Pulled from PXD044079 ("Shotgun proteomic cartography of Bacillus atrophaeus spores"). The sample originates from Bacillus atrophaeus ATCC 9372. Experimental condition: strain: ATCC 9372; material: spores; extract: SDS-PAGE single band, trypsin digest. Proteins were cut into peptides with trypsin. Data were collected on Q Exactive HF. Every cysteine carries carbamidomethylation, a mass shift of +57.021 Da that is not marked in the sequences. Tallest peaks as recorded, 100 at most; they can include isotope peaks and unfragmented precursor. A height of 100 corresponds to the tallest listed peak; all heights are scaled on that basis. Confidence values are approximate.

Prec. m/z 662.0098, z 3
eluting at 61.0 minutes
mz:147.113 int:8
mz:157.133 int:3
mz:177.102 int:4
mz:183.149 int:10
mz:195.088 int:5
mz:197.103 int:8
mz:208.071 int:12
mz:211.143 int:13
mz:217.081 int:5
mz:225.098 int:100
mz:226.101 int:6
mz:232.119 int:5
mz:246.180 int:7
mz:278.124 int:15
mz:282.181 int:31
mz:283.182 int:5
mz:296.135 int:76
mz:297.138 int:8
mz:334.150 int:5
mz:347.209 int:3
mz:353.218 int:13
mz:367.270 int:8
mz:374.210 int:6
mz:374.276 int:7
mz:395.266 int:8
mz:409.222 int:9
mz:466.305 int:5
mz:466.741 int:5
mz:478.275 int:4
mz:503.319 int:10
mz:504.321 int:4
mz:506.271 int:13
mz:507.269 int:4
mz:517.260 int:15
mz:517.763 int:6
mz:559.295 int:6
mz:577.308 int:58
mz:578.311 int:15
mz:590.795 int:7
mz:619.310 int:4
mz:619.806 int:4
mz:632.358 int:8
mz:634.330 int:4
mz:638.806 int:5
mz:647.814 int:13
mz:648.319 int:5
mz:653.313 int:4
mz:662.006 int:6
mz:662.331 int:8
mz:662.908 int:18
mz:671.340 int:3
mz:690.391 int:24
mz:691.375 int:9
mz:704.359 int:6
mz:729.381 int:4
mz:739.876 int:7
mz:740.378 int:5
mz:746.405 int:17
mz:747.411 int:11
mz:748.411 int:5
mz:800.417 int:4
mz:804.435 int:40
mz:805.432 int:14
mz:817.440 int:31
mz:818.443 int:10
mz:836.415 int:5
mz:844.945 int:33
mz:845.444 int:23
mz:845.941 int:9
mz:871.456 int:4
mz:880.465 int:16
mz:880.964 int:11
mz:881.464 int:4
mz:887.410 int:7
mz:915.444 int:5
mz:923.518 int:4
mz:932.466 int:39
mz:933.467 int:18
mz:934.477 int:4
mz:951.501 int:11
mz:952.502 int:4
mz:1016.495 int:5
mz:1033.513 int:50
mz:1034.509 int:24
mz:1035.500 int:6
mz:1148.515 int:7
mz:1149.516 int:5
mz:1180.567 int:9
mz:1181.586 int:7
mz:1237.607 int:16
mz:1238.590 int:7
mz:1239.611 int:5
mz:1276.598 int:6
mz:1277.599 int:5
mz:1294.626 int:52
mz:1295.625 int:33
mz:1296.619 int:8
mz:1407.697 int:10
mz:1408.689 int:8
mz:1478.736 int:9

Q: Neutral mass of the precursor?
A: A neutral mass of 1983.008 Da follows from (m/z − 1.00728) × 3.

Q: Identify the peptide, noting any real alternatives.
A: SHAPLAIGGFTDANEEKVK
Confidence: high

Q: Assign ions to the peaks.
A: 147.113 y1, 246.180 y2, 374.276 y3, 503.319 y4, 632.358 y5, 746.405 y6, 817.440 y7, 409.222 y7(2+), 932.466 y8, 466.741 y8(2+), 1033.513 y9, 517.260 y9(2+), 590.795 y10(2+), 1237.607 y11, 619.310 y11(2+), 1294.626 y12, 647.814 y12(2+), 1407.697 y13, 704.359 y13(2+), 1478.736 y14, 739.876 y14(2+), 844.945 y16(2+), 880.465 y17(2+), 225.098 b2, 296.135 b3, 506.271 b5, 577.308 b6, 690.391 b7, 374.210 b8(2+), 804.435 b9, 951.501 b10, 729.381 y6-17, 800.417 y7-17, 915.444 y8-17, 1016.495 y9-17, 638.806 y12-18(2+), 871.456 y17-18(2+), 278.124 b3-18, 559.295 b6-18, 197.103 a2, 478.275 a5, 662.006 parent(3+), 183.149 internal PL-28, 211.143 internal PL, 217.081 internal TD, 282.181 internal APL, 353.218 internal APLA, 395.266 internal PLAI, 226.101 b2 13C, 283.182 internal APL 13C, 297.138 b3 13C, 504.321 y4 13C, 517.763 y9(2+) 13C, 578.311 b6 13C, 619.806 y11(2+) 13C, 648.319 y12(2+) 13C, 740.378 y14(2+) 13C, 747.411 y6 13C, 748.411 y6 13C2, 805.432 b9 13C, 818.443 y7 13C, 845.444 y16(2+) 13C, 845.941 y16(2+) 13C2, 880.964 y17(2+) 13C, 881.464 y17(2+) 13C2, 933.467 y8 13C, 934.477 y8 13C2, 952.502 b10 13C, 1034.509 y9 13C, 1295.625 y12 13C, 1296.619 y12 13C2, 1408.689 y13 13C

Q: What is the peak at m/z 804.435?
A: Identity of m/z 804.435: b9 - the first 9 residues (SHAPLAIGG), charge 1+.

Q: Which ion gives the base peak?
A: The signal at m/z 225.098 is annotated b2: the first 2 residues (SH), charge 1+.